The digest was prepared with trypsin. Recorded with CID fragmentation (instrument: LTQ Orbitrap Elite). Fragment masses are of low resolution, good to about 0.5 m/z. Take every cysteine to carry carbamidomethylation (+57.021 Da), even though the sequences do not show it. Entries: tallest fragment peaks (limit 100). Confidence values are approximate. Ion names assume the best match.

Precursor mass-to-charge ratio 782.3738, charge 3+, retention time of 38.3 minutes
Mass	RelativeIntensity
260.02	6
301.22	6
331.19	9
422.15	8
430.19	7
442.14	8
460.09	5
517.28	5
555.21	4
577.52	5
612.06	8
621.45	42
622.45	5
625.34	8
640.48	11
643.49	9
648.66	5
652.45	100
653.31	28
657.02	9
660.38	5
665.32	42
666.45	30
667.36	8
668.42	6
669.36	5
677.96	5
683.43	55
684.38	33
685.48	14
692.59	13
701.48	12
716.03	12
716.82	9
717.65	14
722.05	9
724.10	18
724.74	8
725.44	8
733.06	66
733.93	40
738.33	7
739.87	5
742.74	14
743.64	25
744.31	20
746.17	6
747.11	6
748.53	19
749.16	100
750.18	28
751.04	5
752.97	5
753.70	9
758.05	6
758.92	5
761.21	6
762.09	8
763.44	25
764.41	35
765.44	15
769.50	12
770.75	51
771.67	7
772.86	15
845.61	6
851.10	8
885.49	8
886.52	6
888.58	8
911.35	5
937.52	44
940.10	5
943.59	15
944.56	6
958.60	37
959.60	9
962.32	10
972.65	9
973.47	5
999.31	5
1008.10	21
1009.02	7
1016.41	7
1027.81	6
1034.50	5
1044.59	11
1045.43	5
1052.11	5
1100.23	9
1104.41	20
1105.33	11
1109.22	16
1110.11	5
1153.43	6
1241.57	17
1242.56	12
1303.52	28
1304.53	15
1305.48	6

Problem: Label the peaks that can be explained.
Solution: y3 (331.19), y6 (660.38), y8 (885.49), y9 (972.65), y12 (1241.57), y12^2 (621.45), y13^2 (657.02), y14^2 (692.59), y17^2 (851.10), y20^2 (958.60), y22^2 (1044.59), y23^2 (1109.22), b4 (430.19), b10 (962.32), b11^2 (517.28), b12 (1104.41), b20^2 (943.59), b21^2 (1008.10), y4-H2O (442.14), b16-H2O^2 (722.05), b23^2 or y23-H2O^2 (1100.23), y9+i (973.47), b12+i (1105.33), y12+i (1242.56)

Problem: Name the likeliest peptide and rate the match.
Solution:
1. KEGDGSATTDAAPATSPKAEEPSK, probability 0.99

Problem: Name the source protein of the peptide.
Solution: Neuromodulin (Gap43, P06837), residues 81 to 104.

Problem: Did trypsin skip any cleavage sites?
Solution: 2: after K1 and K18.

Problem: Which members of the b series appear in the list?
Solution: b4, b10, b11, b12, b20 and b21.

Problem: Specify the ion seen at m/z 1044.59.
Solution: m/z 1044.59 corresponds to y22^2, i.e. the last 22 residues (GDGSATTDAAPATSPKAEEPSK), charge 2+.